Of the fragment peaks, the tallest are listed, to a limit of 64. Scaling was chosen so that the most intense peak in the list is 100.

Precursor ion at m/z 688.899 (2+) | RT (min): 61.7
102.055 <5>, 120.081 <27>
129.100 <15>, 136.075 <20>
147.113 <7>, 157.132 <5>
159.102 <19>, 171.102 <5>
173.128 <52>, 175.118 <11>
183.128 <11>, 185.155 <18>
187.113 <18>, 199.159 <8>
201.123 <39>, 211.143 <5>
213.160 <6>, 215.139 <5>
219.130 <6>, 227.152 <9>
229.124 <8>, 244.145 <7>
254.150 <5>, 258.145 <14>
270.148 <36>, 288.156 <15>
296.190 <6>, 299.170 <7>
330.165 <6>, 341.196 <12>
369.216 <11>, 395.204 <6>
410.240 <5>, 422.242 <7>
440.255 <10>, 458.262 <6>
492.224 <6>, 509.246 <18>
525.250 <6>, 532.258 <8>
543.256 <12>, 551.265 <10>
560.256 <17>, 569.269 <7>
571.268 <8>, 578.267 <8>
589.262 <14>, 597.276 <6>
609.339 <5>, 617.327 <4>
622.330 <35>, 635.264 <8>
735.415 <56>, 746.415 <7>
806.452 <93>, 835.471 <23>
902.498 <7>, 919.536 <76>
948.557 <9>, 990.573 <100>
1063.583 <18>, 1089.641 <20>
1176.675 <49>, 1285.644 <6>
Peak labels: 175.12 y1 +R, 395.20 y3 +YG, 509.25 y4 +N, 622.33 y5 +I, 735.42 y6 +L, 806.45 y7 +A, 919.54 y8 +L, 990.57 y9 +A, 1089.64 y10 +V, 1176.68 y11 +S, 201.12 b2 +SL, 288.16 b3 +S, 458.26 b5 +VA, 492.22 y4-NH3, 270.15 b3-H2O, 369.22 b4-H2O, 440.26 b5-H2O, 173.13 a2, 258.15 int(SVA), 136.08 immonium Y
Candidate: SLSVALALINYGR (firm)
Elemental formula: C62H105N17O18
Bond coverage: 10 of 12
Measured neutral mass: 1375.783 Da
Order taken from the database: S1-L2, Y11-G12

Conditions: Digestion of the proteins employed trypsin.